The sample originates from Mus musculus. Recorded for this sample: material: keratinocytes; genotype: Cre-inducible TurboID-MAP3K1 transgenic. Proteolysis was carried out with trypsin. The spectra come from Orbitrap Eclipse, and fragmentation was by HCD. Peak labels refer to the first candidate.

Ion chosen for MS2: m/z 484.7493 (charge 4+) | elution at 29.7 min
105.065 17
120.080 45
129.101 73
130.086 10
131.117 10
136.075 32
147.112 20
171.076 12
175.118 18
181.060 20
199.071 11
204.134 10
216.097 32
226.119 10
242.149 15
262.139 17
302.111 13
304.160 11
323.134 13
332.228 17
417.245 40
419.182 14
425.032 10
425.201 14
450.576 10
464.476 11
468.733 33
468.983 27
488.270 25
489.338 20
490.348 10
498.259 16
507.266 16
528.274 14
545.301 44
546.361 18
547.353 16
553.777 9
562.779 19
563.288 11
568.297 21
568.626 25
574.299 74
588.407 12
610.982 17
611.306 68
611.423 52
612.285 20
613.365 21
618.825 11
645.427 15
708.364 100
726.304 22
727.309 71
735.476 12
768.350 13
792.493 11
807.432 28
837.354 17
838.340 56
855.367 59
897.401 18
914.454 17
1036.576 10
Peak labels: y1 = 175.118, y2 = 304.160, y3 = 417.245, y4 = 545.301, y5 = 708.364, y6 = 807.432, y10^3+ = 450.576, y11^3+ = 488.270, y13^3+ = 574.299, b2 = 216.097, y4-NH3 = 528.274, b2-NH3 = 199.071, immonium Y = 136.075
Top hit: SQEELREEKVYQLER, almost certain
PTMs: none; Bonds covered: 9 of 14; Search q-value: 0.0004; From protein: Afadin (Afdn, Q9QZQ1); Location: 1275-1289; Organism: Mus musculus